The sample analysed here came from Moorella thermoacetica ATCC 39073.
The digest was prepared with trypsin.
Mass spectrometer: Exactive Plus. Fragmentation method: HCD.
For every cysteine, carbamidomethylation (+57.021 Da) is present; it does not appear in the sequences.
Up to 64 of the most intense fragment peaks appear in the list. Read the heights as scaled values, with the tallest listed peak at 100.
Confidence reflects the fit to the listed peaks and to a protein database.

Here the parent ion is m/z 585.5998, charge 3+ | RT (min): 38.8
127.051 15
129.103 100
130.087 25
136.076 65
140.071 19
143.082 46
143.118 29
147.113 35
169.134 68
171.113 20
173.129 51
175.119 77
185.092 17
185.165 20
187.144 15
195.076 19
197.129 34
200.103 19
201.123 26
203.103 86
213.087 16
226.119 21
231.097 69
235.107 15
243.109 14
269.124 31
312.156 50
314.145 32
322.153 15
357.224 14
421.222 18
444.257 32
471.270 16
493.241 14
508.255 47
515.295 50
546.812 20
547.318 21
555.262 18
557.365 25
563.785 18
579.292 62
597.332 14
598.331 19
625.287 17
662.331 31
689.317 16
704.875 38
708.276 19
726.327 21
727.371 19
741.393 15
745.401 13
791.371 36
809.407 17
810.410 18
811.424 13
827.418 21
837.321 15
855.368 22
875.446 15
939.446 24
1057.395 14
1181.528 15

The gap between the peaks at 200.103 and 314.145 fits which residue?
The interval measures 114.042 and matches asparagine (N), residue mass 114.043.

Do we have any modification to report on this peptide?
Yes. To be listed: oxidation on M11 and oxidation on M15.

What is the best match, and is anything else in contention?
1. AAGNPVDFQEM(ox)ASVM(ox)R: 0.99

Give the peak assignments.
- 175.119: y1
- 322.153: y2
- 421.222: y3
- 508.255: y4
- 579.292: y5
- 726.327: y6
- 855.368: y7
- 143.082: b2
- 200.103: b3
- 314.145: b4
- 625.287: b7
- 357.224: y3-CH4SO
- 444.257: y4-CH4SO
- 515.295: y5-CH4SO
- 662.331: y6-CH4SO
- 791.371: y7-CH4SO
- 1181.528: y10-CH4SO
- 493.241: b6-NH3
- 243.109: AGN internal
- 269.124: GNP internal
- 312.156: PVD internal

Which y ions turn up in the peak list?
y1, y2, y3, y4, y5, y6 and y7.

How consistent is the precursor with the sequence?
Theory gives m/z 585.5994; the error is then +0.7 ppm.

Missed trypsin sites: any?
Missed cleavages: none.